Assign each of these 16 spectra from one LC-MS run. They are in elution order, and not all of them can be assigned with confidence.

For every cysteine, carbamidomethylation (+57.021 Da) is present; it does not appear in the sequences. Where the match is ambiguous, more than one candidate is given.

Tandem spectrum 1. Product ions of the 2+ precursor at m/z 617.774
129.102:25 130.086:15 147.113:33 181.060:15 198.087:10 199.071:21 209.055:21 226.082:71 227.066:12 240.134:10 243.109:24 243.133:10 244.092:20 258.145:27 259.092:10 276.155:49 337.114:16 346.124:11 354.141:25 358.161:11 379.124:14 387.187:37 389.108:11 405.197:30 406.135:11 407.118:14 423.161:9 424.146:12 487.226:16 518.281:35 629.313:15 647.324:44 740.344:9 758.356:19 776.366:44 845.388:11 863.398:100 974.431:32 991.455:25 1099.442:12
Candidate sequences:
- ENQSEELEEK	0.99
PTMs: none
Calculated monoisotopic mass: 1233.5361 Da
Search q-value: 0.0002
Residues whose order the peaks leave open: E1-N2
Fragment annotation: y1-18 129.102 | y1-17 130.086 | y1 147.113 | b2-18 226.082 | b2-17 227.066 | int NQ 243.109 | int EL 243.133 | b2 244.092 | y2-18 258.145 | int EE 259.092 | y2 276.155 | int SEE 346.124 | b3-18 354.141 | y3-18 387.187 | y3 405.197 | y8-18^2 487.226 | y4 518.281 | y5-18 629.313 | y5 647.324 | y6-18 758.356 | y6 776.366 | y7-18 845.388 | y7 863.398 | y8-17 974.431 | y8 991.455

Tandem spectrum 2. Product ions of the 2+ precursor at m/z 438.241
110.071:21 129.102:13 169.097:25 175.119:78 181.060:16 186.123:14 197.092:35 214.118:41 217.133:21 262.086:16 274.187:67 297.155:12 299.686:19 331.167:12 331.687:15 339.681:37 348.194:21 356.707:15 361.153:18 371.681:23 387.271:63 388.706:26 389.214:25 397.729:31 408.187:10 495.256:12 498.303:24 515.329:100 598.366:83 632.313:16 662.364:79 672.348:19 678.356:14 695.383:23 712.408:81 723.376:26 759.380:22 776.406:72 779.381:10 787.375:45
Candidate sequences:
- VNM[+15.9949]QIVR	0.99
PTMs: oxidation on M3
Calculated monoisotopic mass: 874.4695 Da
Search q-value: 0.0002
Residues whose order the peaks leave open: none
Fragment annotation: y1 175.119 | a2 186.123 | b2-17 197.092 | b2 214.118 | int NM[+15.9949] 262.086 | y2 274.187 | b3-64 297.155 | y5-64^2 299.686 | y5^2 331.687 | y6-64^2 356.707 | b3 361.153 | y3 387.271 | y6^2 388.706 | y4-17 498.303 | y4 515.329 | y5-64 598.366 | y5 662.364 | y6-64 712.408 | y6-17 759.380 | y6 776.406

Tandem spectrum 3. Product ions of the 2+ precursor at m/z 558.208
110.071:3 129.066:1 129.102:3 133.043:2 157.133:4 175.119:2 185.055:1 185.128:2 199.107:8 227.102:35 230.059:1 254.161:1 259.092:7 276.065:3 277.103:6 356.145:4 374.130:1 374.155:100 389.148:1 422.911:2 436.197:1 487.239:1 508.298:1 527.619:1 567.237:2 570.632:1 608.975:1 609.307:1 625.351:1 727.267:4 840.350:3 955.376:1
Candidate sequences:
- CDLCMCTR	0.90
PTMs: only the fixed ones
Calculated monoisotopic mass: 1114.4028 Da
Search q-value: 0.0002
Residues whose order the peaks leave open: C6-T7
Fragment annotation: a1 133.043 | y1 175.119 | b2 276.065 | b3 389.148 | y3 436.197 | y4 567.237 | y5 727.267 | y6 840.350 | y7 955.376

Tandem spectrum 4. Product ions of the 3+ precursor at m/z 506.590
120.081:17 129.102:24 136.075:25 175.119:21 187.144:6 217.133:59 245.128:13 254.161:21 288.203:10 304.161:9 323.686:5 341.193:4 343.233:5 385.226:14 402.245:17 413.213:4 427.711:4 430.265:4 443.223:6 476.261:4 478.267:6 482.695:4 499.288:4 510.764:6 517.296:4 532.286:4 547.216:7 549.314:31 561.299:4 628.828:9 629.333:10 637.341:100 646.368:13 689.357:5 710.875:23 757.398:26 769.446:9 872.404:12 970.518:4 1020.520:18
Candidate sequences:
- KTISSEDE[-18.0106]PFNLR	0.55
- KTISS[-18.0106]EDEPFNLR	0.10
- KTISSED[-18.0106]EPFNLR	0.10
- KTISSE[-18.0106]DEPFNLR	0.10
Localization is not certain.
Fragment annotation (first sequence): immonium F 120.081 | y1 175.119 | y2 288.203 | y5^2 323.686 | b3 343.233 | y3 402.245 | y7-18^2 427.711 | b4 430.265 | b5-18 499.288 | b5 517.296 | y4-17 532.286 | y4 549.314 | y5-17 629.333 | y5 646.368 | y6 757.398 | b8 872.404

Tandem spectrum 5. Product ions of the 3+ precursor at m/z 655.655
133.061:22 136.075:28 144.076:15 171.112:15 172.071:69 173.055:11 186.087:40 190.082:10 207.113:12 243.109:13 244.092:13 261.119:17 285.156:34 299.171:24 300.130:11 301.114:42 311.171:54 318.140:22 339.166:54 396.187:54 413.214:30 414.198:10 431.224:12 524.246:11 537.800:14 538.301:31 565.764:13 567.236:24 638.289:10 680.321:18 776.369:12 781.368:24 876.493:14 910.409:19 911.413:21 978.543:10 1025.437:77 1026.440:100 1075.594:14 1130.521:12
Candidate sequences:
- RPSYTNGPQEIYIQQGN	0.85
PTMs: none
Calculated monoisotopic mass: 1963.9388 Da
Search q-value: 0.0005
Residues whose order the peaks leave open: R1-G7, P8-E10, I11-Q14
Fragment annotation: y1 133.061 | immonium Y 136.075 | y2-18 172.071 | y2-17 173.055 | y2 190.082 | y3-18 300.130 | y3-17 301.114 | y3 318.140 | b10^2 565.764 | b7 776.369 | b10 1130.521

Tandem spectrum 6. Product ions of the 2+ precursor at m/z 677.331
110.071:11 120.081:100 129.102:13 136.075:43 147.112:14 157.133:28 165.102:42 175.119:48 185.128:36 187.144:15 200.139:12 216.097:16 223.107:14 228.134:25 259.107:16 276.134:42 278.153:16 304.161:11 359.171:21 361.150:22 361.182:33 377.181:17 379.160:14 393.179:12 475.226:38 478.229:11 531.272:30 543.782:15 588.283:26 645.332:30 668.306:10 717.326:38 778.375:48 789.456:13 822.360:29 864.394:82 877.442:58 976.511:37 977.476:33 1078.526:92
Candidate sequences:
- FQTLFENQNGR	0.99
PTMs: none
Calculated monoisotopic mass: 1352.6473 Da
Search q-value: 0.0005
Residues whose order the peaks leave open: F1-Q2, N7-G10
Fragment annotation: immonium F 120.081 | y1 175.119 | b2-17 259.107 | b2 276.134 | y6^2 359.171 | b3 377.181 | y5 588.283 | y6 717.326 | y7 864.394 | y8 977.476 | y9 1078.526

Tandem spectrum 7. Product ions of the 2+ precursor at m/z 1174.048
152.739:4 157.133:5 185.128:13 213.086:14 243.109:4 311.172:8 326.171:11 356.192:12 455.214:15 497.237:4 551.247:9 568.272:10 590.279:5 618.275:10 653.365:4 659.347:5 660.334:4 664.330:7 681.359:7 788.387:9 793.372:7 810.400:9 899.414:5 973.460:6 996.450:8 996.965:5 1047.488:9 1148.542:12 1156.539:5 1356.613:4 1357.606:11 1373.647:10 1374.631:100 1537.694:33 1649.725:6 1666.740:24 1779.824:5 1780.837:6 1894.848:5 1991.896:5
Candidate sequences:
- LQNPDNKAFAQM[+15.9949]FQMN[+0.9840]YAAK	0.25
- LQNPDNKAFAQM[+15.9949]FQ[+0.9840]MNYAAK	0.20
Localization is not certain.
Fragment annotation (first sequence): int PD 213.086 | int QN 243.109 | b3 356.192 | b5-17 551.247 | b5 568.272 | b7-17 793.372 | b7 810.400 | y8 973.460 | y17^2 996.450 | b12-18 1356.613 | b12-17 1357.606 | b12 1374.631 | y13 1537.694 | y15 1779.824 | b15 1780.837 | y16 1894.848 | y17 1991.896

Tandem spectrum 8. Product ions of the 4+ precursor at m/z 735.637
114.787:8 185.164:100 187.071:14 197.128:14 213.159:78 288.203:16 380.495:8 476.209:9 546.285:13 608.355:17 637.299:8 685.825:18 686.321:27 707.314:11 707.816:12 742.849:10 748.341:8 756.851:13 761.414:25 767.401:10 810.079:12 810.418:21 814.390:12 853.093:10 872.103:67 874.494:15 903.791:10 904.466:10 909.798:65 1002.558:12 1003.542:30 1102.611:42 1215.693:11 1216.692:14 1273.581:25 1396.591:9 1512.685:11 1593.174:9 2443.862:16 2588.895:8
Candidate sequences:
- VLLGEEEEQRQQEGVIVELSKEQ[+0.9840]IR	0.90
PTMs: deamidation on Q23
Calculated monoisotopic mass: 2938.5247 Da
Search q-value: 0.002
Residues whose order the peaks leave open: V1-L2, E6-V15, S20-K21, E22-Q23, I24-R25
Fragment annotation: a2 185.164 | int GE 187.071 | b2 213.159 | y2 288.203 | y4 546.285 | y10^2 608.355 | y6 761.414 | y20^3 810.079 | y20^3 M+1 810.418 | y21^3 853.093 | y22^3 872.103 | y7 874.494 | y23^3 909.798 | y8 1003.542 | y9 1102.611 | y10 1215.693 | y10 M+1 1216.692

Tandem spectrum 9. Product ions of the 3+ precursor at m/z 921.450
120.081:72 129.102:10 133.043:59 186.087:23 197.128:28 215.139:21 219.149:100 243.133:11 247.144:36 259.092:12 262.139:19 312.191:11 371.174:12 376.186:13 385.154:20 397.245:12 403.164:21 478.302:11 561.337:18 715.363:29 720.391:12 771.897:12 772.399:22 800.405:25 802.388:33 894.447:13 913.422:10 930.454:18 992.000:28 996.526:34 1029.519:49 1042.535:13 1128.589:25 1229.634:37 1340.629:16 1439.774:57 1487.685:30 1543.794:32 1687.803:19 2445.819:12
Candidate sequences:
- FVEESSTPVVTVFN[+0.9840]NDPSNHPFVAK	0.45
- FVEESSTPVVTVFNN[+0.9840]DPSNHPFVAK	0.40
Localization is not certain.
Fragment annotation (first sequence): immonium F 120.081 | y1-18 129.102 | a2 219.149 | b2 247.144 | b3 376.186 | int TPVV 397.245 | y5 561.337 | y18^2 992.000 | y9 996.526 | y19^2 1042.535 | y12 1340.629 | y13 1487.685 | y15 1687.803

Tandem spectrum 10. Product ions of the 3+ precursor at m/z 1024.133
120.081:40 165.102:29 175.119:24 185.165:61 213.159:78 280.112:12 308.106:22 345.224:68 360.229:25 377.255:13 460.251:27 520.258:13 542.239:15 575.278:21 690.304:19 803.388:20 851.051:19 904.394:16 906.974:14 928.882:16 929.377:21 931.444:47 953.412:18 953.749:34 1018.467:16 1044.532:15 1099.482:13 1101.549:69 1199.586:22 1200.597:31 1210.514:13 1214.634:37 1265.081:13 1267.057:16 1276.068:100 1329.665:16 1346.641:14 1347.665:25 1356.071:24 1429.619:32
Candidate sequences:
- LVFCPQQAEDNKCEDIGIQIDDDGIR plus a sodium ion in place of a proton (+21.982 Da), site not determined	0.90
Fragment annotation: immonium F 120.081 | y1 175.119 | a2 185.165 | b2 213.159 | int FC-28 280.112 | int FC 308.106 | y3 345.224 | b3 360.229 | y4 460.251 | b4 520.258 | y5 575.278 | y6 690.304 | y7 803.388 | y23^3 904.394 | b15^2 928.882 | b15^2 M+1 929.377 | y8 931.444 | y24^3 953.412 | y24^3 M+1 953.749 | y9 1044.532 | y19^2 1099.482 | y10 1101.549 | b10 1210.514 | y11 1214.634 | y22-18^2 1267.057 | y22^2 1276.068 | y12 1329.665 | y23^2 1356.071 | y24^2 1429.619

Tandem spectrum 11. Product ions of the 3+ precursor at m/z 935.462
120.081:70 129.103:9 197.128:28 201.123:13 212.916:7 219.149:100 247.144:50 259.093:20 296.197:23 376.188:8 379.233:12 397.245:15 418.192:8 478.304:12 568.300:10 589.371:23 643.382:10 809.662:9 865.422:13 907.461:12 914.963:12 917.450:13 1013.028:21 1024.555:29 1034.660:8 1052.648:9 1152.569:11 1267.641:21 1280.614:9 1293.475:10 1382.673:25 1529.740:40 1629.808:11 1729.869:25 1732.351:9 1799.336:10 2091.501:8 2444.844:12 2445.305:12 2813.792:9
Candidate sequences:
- FVEESSTPVVTVFN[+0.9840]NEPSNHPFVVK	0.85
PTMs: deamidation on N14
Calculated monoisotopic mass: 2803.3705 Da
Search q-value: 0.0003
Residues whose order the peaks leave open: F1-V2, E4-T7, P8-V9, T11-V12, N15-E16, P17-H20, P21-K25
Fragment annotation: immonium F 120.081 | y1-18 129.103 | int PV 197.128 | int VT 201.123 | a2 219.149 | b2 247.144 | int EE 259.093 | int PVV 296.197 | b3 376.188 | int TPVV 397.245 | y10-18^2 568.300 | y5 589.371 | int PVVTVF 643.382 | y15^2 865.422 | y16^2 914.963 | y18^2 1013.028 | y9 1024.555 | y11 1267.641 | y12 1382.673 | y13 1529.740 | y15 1729.869

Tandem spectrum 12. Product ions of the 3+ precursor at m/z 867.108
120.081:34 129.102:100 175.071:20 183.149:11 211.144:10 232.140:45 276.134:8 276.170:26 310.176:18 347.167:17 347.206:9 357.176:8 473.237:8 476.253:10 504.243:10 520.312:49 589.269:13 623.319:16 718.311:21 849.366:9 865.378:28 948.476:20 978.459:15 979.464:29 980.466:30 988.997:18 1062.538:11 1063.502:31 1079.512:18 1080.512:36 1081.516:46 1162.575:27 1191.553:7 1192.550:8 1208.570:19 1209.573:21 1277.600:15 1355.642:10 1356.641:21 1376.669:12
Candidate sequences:
- FKAEFPIFDKVDVN[+0.9840]GDNAAPLYK	0.98
PTMs: deamidation on N14
Calculated monoisotopic mass: 2598.3006 Da
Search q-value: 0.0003
Residues whose order the peaks leave open: F1-K2, P6-K10, G15-A19, P20-L21, Y22-K23
Fragment annotation: immonium F 120.081 | y1-18 129.102 | b2 276.170 | y2 310.176 | b3 347.206 | int PIFD 473.237 | b4 476.253 | y4 520.312 | b5 623.319 | y9 948.476 | y18^2 988.997 | y19^2 1062.538 | y10 1063.502 | b20-17^2 1080.512 | y11 1162.575 | y12 1277.600 | y13 1376.669

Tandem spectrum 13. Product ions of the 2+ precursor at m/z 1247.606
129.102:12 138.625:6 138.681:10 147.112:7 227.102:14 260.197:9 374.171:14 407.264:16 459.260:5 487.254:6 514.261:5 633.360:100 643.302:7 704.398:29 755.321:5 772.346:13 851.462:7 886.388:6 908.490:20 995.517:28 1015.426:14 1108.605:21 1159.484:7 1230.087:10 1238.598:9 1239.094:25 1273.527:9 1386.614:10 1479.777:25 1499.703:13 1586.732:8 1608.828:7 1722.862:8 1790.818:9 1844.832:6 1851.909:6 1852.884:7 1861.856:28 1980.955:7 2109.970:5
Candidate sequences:
- KQQEEENEGSNILSGFAPEFLK	0.99
PTMs: none
Calculated monoisotopic mass: 2493.2023 Da
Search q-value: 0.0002
Residues whose order the peaks leave open: K1-E4, G9-S10, P18-E19
Fragment annotation: y1-18 129.102 | y1 147.112 | int PE 227.102 | y2 260.197 | int PEF 374.171 | y3 407.264 | int PEFL 487.254 | b4 514.261 | y5 633.360 | b5 643.302 | y6 704.398 | b6-17 755.321 | b6 772.346 | y7 851.462 | b7 886.388 | y8 908.490 | y9 995.517 | b8 1015.426 | y10 1108.605 | b10 1159.484 | precursor-18^2 1238.598 | precursor-17^2 1239.094 | b11 1273.527 | b12 1386.614 | y14 1479.777 | b13 1499.703 | b14 1586.732 | y15 1608.828 | y16 1722.862 | b16 1790.818 | b17-17 1844.832 | y17 1851.909 | b17 1861.856 | y18 1980.955

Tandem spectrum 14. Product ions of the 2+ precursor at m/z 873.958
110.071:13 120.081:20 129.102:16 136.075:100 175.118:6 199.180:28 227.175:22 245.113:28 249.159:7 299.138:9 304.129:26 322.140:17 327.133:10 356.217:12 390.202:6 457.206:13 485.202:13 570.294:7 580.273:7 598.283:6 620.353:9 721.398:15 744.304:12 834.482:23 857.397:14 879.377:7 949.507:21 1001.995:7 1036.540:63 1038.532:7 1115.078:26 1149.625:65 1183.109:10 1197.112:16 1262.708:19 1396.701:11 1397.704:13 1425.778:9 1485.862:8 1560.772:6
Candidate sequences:
- GTYYILSDITAFGGIR	0.99
PTMs: none
Calculated monoisotopic mass: 1745.8988 Da
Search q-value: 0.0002
Residues whose order the peaks leave open: G1-Y3, A11-I15
Fragment annotation: immonium F 120.081 | immonium Y 136.075 | y1 175.118 | int IL-28 199.180 | int IL 227.175 | int YY-28 299.138 | b3-18 304.129 | b3 322.140 | int YY 327.133 | a4 457.206 | b4 485.202 | a5 570.294 | b5-18 580.273 | b5 598.283 | y6 620.353 | y7 721.398 | y8 834.482 | y9 949.507 | y10 1036.540 | y11 1149.625 | y12 1262.708 | y13 1425.778

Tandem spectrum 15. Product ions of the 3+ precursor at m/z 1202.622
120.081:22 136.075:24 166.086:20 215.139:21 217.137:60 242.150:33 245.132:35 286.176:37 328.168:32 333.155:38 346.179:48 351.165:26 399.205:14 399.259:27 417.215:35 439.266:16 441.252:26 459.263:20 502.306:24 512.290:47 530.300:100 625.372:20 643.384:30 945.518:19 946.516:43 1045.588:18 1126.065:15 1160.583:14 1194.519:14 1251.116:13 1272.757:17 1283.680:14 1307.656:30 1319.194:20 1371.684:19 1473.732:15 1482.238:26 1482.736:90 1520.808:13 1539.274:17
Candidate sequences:
- MITLAIPVNKPGRFESFFLSSTQAQQSYLQGF	0.60
Fragment annotation: immonium F 120.081 | immonium Y 136.075 | y1 166.086 | int IT 215.139 | a2 217.137 | int LQ 242.150 | b2 245.132 | int TLA 286.176 | b3-18 328.168 | y3-18 333.155 | b3 346.179 | y3 351.165 | int ITLA 399.259 | int PVNK 439.266 | b4-18 441.252 | b4 459.263 | a5 502.306 | b5-18 512.290 | b5 530.300 | b6-18 625.372 | b6 643.384 | y26-17^2 1473.732 | y26^2 1482.238 | y26^2 M+1 1482.736

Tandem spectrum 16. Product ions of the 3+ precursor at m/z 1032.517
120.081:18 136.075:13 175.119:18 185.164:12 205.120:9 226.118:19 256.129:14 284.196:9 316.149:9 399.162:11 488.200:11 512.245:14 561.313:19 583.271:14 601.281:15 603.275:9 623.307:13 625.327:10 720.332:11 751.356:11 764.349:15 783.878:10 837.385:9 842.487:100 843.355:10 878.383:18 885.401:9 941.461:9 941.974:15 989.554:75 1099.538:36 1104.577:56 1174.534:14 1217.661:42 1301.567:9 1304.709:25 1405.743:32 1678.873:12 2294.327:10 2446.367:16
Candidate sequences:
- TSSPDIYNPQAGSVTTATSLDFPALSWLR	0.99
PTMs: none
Calculated monoisotopic mass: 3094.5247 Da
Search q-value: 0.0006
Residues whose order the peaks leave open: T1-D5, P9-A11, G12-V14, T15-A17, T18-S19, P23-L25, S26-L28
Fragment annotation: immonium F 120.081 | immonium Y 136.075 | y1 175.119 | int PQ 226.118 | int SLD 316.149 | b5 488.200 | y4 561.313 | b6-18 583.271 | b6 601.281 | int PDIYN 603.275 | b7 764.349 | y7 842.487 | b8 878.383 | y8 989.554 | y9 1104.577 | b11 1174.534 | y10 1217.661 | b13-17 1301.567 | y12 1405.743 | y15 1678.873

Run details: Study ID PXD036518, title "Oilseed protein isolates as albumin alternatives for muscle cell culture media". Recorded for this sample: organism: Glycine max; material: soybean protein isolate; extract: alkaline extraction, acid precipitation, soluble at pH 7.2, ultrafiltration 3 kDa. Proteins were proteolysed with trypsin. Peptides were fragmented with HCD and the spectra were recorded on Orbitrap Exploris 480.